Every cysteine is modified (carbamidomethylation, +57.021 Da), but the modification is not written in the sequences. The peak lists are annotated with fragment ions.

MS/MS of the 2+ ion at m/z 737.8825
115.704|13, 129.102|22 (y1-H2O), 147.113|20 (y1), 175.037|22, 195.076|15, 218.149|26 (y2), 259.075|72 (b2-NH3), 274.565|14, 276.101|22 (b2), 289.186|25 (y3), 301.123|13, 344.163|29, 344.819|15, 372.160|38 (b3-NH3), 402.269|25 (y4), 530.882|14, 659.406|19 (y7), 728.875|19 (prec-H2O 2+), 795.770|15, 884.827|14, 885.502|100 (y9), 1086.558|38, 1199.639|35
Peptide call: QM[Oxidation]ISNPEGTVIAAK
How sure: 99%
Precursor error: +0.5 ppm | Cleavages seen: 7 of 13 | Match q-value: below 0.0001 | From protein: Chaperone protein DnaK (dnaK, A0A060HMF2) | Protein positions: 61-74

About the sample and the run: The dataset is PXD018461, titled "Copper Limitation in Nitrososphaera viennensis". The sample derives from Nitrososphaera viennensis EN76. Sample conditions: strain: EN76; material: cells; treatment: copper limitation (TETA chelator); time: 13 days; extract: TRIzol protein extract. enzyme=trypsin. MS/MS acquired on Q Exactive Plus. These are deconvoluted peaks, so an ion of higher charge, the precursor included, can appear at its 1+ m/z.